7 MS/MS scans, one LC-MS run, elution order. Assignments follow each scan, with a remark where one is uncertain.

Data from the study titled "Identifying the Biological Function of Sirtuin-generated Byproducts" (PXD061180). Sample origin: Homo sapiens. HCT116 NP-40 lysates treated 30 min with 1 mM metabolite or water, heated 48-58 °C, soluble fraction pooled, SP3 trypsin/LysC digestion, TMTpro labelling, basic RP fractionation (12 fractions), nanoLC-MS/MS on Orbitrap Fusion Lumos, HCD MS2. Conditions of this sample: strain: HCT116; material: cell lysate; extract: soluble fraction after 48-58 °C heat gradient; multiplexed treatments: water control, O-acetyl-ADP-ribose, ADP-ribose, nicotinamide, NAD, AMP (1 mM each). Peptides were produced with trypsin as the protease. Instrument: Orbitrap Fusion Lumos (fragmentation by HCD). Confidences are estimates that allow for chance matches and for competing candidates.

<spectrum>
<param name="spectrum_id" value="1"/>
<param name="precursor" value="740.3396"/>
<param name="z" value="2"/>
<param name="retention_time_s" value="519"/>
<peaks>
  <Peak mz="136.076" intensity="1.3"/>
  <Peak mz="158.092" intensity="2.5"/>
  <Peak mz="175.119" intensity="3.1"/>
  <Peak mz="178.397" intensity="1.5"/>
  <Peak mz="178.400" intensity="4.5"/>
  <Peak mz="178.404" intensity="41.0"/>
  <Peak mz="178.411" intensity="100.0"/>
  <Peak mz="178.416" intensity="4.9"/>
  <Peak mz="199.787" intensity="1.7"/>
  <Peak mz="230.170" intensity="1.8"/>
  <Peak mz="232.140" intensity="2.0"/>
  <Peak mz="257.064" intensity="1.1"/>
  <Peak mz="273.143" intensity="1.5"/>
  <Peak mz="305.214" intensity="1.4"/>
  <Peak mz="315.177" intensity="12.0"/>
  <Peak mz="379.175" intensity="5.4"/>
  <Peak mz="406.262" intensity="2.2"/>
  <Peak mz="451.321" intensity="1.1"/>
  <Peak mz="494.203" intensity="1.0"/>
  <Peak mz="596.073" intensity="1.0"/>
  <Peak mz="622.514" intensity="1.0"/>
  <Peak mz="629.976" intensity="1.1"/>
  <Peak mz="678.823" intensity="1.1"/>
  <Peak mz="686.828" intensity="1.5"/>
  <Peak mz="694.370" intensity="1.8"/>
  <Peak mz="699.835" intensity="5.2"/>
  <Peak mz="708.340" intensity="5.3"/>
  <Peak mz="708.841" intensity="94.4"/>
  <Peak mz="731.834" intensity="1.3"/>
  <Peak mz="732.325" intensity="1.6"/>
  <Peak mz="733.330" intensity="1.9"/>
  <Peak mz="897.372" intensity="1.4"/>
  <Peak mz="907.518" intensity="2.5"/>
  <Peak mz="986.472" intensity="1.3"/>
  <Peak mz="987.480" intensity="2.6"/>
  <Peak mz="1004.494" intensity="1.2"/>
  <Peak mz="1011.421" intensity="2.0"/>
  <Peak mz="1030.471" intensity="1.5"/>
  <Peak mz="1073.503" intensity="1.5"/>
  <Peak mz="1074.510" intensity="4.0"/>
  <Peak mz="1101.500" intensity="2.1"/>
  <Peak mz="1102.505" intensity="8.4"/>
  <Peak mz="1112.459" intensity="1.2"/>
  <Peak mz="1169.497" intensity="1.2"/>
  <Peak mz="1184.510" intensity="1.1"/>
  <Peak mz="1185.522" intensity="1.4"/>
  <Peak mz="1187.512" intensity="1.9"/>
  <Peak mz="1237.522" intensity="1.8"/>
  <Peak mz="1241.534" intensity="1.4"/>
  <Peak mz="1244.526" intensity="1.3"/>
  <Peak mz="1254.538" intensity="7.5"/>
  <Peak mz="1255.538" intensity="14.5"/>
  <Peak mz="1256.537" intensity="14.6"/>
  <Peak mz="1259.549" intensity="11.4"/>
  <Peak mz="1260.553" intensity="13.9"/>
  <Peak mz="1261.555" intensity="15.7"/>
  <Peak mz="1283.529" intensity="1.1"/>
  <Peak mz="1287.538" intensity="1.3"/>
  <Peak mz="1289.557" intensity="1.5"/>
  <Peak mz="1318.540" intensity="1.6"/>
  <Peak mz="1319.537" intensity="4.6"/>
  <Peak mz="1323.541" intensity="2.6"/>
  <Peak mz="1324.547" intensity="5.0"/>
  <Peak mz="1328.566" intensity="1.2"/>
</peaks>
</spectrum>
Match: [TMTpro]-TNSSYEDM[Oxidation]GR [fairly confident, 85%]
Calculated mass: 1478.6632 Da | Specificity: one end was not made by the enzyme | Order not shown by the fragments: N2-S4, Y5-E6
Ion assignments: y1 175.119; y2 232.140; y3 379.175; y4 494.203; b1 406.262; b4 694.370; b6 986.472; b7 1101.500; y1-NH3 158.092; y3-CH4SO 315.177; b9-H2O 1287.538; a7 1073.503; p-CH4SO 2+ 708.340; imm. Y 136.076; intact tag 305.214

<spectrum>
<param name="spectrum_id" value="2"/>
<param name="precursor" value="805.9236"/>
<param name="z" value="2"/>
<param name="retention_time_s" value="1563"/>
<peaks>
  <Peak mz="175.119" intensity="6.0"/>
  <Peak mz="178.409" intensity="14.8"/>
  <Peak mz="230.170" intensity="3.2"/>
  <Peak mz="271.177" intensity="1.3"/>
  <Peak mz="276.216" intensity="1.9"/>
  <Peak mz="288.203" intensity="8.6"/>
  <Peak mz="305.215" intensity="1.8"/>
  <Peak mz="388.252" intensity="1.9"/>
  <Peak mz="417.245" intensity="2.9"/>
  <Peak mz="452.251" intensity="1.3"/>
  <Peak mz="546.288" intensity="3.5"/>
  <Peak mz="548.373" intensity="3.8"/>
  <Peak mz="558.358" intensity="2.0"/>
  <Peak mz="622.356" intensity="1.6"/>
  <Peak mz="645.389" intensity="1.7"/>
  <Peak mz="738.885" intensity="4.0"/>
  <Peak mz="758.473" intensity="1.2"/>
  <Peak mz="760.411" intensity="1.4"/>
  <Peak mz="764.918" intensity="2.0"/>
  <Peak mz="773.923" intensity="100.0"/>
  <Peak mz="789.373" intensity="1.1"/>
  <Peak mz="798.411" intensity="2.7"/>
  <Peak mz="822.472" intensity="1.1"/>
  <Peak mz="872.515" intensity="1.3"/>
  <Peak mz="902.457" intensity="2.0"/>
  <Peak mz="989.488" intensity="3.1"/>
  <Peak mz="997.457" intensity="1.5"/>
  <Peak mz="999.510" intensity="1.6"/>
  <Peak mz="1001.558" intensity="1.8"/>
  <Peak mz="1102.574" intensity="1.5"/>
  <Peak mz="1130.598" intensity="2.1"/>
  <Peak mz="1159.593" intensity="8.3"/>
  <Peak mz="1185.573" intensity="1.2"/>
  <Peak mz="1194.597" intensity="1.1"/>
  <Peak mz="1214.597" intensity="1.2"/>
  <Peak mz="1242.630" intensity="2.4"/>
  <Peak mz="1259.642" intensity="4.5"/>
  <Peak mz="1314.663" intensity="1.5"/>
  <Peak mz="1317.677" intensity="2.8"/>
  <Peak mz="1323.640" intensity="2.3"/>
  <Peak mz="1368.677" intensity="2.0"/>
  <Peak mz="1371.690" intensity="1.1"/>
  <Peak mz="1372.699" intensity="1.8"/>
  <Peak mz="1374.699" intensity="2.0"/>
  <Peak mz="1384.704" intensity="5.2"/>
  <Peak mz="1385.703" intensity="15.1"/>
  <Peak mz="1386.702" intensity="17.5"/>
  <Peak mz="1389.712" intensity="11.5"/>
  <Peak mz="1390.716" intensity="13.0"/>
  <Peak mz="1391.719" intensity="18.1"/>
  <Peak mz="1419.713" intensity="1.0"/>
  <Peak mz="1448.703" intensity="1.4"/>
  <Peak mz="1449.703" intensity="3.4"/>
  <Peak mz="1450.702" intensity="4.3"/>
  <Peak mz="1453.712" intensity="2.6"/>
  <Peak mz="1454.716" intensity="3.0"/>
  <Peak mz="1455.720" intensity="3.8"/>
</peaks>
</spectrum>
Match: [TMTpro]-M[Oxidation]GLSLNEEEIR [fairly confident, 90%]
Calculated mass: 1609.8306 Da | Specificity: one end was not made by the enzyme | Order not shown by the fragments: N6-E7
Ion assignments: y1 175.119; y2 288.203; y3 417.245; y4 546.288; y6 789.373; y7 902.457; y8 989.488; y9 1102.574; y10 1159.593; b1 452.251; b3 622.356; b5 822.472; b8 1194.597; b9 1323.640; y2-NH3 271.177; b3-CH4SO 558.358; b4-CH4SO 645.389; b5-CH4SO 758.473; b6-CH4SO 872.515; b7-CH4SO 1001.558; b8-CH4SO 1130.598; b9-CH4SO 1259.642; p-CH4SO 2+ 773.923; intact tag 305.215

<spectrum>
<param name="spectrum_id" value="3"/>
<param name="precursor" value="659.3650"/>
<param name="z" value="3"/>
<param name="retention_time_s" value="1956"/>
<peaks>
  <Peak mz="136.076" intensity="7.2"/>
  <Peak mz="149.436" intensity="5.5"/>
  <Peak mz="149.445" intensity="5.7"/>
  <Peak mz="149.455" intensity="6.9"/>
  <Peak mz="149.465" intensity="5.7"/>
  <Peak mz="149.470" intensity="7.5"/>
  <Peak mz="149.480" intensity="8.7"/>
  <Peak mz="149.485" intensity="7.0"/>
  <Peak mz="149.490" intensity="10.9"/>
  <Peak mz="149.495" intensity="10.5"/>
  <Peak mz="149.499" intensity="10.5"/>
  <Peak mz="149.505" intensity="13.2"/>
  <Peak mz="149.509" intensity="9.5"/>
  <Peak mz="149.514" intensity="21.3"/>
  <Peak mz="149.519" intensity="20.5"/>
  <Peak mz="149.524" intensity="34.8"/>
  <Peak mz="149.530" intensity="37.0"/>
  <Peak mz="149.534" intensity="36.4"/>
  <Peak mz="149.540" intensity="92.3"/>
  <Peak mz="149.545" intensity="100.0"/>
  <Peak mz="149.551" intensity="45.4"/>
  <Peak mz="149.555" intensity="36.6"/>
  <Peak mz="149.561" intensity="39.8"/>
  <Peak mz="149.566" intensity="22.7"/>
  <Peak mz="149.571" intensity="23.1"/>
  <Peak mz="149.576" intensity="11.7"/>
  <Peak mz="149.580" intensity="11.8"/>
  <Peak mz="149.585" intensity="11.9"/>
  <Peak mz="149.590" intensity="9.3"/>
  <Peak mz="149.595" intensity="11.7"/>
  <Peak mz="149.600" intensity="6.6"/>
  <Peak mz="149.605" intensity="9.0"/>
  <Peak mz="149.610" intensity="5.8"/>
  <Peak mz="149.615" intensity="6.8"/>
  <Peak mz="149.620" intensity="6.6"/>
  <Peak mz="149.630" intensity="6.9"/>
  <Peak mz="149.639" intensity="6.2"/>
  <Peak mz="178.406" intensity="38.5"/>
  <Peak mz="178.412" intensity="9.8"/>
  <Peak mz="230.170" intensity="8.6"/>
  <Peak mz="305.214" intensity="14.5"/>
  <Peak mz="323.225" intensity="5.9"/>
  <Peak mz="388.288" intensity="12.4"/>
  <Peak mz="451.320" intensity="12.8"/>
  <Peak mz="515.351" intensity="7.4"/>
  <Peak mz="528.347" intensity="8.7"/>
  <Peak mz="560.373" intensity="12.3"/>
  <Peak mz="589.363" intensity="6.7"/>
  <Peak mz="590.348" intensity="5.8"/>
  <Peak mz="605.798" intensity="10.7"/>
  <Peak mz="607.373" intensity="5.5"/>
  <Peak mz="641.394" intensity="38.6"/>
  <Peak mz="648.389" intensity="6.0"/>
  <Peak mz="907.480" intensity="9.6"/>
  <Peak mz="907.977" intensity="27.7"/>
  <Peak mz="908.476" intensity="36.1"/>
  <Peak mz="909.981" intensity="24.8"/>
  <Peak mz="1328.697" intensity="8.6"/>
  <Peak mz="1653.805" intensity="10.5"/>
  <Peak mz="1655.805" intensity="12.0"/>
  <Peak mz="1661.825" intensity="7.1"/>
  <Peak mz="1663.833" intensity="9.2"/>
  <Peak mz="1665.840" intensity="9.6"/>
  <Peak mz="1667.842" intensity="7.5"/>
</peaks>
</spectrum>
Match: unassigned

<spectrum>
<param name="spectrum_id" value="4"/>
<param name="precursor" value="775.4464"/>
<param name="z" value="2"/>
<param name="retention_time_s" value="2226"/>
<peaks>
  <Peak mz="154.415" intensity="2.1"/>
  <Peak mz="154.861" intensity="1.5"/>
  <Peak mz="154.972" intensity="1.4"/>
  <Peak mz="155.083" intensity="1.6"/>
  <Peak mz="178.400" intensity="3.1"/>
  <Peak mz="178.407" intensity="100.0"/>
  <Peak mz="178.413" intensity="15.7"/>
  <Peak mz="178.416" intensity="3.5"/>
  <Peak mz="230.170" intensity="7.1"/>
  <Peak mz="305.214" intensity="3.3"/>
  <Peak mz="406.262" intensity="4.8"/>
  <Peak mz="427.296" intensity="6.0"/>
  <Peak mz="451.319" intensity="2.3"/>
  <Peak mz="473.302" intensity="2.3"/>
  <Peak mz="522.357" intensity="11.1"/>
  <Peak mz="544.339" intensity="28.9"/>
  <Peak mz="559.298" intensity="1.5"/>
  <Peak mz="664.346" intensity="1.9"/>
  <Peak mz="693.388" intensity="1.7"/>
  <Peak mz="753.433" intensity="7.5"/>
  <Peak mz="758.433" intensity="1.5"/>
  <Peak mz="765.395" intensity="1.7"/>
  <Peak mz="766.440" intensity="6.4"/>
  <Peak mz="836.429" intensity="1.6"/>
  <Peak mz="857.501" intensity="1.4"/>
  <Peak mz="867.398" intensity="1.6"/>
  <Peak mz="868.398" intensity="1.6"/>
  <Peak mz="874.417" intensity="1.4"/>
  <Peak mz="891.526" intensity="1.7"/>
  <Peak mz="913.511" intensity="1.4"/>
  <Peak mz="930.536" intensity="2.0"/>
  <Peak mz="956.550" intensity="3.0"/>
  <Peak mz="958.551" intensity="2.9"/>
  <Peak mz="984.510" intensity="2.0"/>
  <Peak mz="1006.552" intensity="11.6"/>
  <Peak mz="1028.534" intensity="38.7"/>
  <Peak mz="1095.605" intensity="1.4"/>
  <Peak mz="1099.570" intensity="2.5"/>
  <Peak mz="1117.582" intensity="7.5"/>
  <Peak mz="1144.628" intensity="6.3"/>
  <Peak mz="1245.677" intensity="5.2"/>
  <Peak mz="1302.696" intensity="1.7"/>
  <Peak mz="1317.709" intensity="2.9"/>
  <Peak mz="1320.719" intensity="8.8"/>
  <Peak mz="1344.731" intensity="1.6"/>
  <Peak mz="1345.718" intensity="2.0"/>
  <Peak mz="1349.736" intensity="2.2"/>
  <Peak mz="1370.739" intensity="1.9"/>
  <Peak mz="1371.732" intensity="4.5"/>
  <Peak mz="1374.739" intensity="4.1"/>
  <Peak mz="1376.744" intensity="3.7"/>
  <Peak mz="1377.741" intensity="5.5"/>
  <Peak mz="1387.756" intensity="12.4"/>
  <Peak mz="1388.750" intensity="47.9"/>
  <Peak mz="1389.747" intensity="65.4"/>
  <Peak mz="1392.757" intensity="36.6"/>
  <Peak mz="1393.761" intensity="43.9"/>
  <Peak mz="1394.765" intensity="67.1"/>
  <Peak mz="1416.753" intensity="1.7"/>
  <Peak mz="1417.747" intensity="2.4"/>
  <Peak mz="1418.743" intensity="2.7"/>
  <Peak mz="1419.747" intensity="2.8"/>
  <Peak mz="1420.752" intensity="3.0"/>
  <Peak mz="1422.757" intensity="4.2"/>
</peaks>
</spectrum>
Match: [TMTpro]-TWTVVDAK[TMTpro], carrying a sodium ion in place of a proton (+21.982 Da) at an undetermined site [tentative, 40%]
Ion assignments: y1 451.319; y2 522.357; y4 758.433; y5 857.501; y6 958.551; y7 1144.628; b1 406.262; b3 693.388; b5 891.526; b6 1028.534; b7 1099.570; p-H2O 2+ 766.440; intact tag 305.214

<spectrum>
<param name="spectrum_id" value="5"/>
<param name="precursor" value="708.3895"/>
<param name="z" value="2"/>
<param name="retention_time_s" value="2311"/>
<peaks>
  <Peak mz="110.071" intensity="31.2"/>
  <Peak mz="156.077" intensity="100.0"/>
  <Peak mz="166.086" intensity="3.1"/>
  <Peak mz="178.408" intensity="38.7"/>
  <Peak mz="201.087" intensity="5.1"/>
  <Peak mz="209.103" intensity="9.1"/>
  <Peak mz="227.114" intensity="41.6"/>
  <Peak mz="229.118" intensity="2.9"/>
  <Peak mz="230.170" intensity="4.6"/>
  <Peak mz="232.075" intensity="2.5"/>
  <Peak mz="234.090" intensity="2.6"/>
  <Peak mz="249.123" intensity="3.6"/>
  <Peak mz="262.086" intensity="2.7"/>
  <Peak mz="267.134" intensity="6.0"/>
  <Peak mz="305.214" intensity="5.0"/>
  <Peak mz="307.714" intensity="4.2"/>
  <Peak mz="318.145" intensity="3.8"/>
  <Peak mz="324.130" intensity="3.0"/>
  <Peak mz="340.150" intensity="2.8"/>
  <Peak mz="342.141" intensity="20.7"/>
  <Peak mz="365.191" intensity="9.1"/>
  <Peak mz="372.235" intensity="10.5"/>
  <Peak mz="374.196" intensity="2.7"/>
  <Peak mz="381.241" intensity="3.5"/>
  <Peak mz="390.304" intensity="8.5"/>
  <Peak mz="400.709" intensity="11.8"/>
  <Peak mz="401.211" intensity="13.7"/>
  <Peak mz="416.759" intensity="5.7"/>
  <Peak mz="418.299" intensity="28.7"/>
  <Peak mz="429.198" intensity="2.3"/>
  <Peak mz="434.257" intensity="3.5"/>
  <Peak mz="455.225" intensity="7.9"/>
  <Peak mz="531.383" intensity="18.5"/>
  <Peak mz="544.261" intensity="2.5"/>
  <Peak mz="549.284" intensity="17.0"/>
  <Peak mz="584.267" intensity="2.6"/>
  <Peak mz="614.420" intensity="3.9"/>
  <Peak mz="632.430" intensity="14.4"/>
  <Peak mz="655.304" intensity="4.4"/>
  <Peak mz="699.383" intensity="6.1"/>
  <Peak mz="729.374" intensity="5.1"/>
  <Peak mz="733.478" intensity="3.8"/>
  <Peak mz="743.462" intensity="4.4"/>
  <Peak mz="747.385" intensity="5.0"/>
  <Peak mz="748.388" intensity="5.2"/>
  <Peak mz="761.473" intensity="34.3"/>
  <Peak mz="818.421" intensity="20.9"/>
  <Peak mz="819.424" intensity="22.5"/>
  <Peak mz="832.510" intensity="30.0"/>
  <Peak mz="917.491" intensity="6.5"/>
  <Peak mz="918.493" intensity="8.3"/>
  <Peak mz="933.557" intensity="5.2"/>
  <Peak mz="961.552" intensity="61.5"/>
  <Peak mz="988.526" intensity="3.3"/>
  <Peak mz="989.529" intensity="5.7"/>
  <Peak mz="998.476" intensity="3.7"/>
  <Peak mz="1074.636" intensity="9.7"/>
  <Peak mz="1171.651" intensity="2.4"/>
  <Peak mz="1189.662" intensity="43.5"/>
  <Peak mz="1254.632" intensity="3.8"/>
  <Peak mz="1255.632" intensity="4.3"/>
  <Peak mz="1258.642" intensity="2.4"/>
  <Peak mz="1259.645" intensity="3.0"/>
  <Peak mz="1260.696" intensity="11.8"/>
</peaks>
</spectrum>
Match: [TMTpro]-ILTEAEIDAH [confident, 99%]
Calculated mass: 1414.7628 Da | Specificity: one end was not made by the enzyme | Order not shown by the fragments: none
Ion assignments: y1 156.077; y2 227.114; y3 342.141; y4 455.225; y5 584.267; y6 655.304; y9 998.476; b1 418.299; b2 531.383; b3 632.430; b4 761.473; b5 832.510; b6 961.552; b7 1074.636; b8 1189.662; b9 1260.696; y2-H2O 209.103; y3-H2O 324.130; b3-H2O 614.420; b4-H2O 743.462; b8-H2O 1171.651; a1 390.304; a4 733.478; a6 933.557; p-H2O 2+ 699.383; int EA 201.087; int ID 229.118; int AEID 429.198; imm. H 110.071; intact tag 305.214

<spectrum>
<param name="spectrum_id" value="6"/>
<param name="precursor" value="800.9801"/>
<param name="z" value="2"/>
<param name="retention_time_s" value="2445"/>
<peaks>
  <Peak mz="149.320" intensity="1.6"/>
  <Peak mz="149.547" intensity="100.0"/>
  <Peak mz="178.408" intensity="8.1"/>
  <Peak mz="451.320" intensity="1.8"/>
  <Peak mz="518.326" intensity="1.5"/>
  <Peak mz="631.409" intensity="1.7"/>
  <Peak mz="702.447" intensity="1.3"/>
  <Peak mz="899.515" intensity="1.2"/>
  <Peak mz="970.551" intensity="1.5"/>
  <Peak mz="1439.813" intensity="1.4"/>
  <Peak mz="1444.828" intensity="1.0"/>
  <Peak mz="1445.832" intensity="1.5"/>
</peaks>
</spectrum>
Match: [TMTpro]-AAALAYGLDK[TMTpro] [tentative, 45%] / [TMTpro]-AAAIAYGLDK[TMTpro] [tentative, 45%]
Ion assignments (best match): y1 451.320; y5 899.515; y6 970.551; b3 518.326; b4 631.409; b5 702.447

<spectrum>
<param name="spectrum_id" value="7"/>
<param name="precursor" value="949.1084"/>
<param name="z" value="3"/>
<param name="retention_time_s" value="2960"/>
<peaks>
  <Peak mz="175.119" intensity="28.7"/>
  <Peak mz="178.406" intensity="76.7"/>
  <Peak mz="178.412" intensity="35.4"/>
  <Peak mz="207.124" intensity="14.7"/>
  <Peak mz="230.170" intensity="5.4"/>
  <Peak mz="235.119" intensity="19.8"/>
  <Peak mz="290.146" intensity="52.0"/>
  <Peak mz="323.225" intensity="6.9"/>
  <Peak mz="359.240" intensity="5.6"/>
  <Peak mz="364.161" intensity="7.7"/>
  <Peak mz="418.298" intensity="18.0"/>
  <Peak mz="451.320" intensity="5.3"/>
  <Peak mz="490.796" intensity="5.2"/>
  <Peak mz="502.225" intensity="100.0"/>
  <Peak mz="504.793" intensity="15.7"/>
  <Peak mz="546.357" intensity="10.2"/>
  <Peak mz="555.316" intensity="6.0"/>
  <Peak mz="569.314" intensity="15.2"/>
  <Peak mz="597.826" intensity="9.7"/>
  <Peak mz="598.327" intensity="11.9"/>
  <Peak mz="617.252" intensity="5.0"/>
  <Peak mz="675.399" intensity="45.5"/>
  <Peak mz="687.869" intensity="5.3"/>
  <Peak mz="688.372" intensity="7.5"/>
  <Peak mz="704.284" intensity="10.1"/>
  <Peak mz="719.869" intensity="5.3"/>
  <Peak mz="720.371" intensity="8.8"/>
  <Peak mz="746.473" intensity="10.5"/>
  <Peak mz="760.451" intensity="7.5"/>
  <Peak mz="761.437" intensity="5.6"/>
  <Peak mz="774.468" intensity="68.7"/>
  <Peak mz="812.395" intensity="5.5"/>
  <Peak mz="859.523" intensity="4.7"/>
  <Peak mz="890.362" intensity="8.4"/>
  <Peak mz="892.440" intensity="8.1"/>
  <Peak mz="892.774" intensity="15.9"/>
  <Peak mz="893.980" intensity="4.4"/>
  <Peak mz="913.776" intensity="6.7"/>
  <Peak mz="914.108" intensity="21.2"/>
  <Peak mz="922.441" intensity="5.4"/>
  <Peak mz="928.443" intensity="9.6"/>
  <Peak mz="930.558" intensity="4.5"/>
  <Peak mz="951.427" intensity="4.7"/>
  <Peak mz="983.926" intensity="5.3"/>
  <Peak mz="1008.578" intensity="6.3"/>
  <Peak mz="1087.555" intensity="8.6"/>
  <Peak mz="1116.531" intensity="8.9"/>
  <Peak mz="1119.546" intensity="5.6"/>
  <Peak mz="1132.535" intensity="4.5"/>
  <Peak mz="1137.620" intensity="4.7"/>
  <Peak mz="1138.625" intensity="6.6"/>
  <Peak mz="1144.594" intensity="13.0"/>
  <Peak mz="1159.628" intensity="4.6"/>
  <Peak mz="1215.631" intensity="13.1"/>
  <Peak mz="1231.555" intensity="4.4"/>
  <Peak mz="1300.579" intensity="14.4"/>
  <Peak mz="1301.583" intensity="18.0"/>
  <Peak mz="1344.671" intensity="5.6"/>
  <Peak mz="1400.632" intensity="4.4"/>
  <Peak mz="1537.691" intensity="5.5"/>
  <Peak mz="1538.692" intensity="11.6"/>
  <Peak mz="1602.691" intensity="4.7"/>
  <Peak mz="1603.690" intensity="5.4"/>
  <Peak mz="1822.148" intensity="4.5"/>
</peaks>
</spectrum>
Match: [TMTpro]-LQEVPHEGP[Oxidation]M[Oxidation]C[Carbamidomethyl]DLLWSDPDDR [tentative, 60%]
Ion assignments: y1 175.119; y2 290.146; y4 502.225; y5 617.252; y6 704.284; y7 890.362; y9 1116.531; y10 1231.555; b1 418.298; b2 546.357; b3 675.399; b4 774.468; b6 1008.578; b6 2+ 504.793; b7 1137.620; b7 2+ 569.314; b8 2+ 597.826; a4 746.473; int PH-CO 207.124; int PH 235.119; int PHE 364.161; b8 2+ iso1 598.327; b7 iso1 1138.625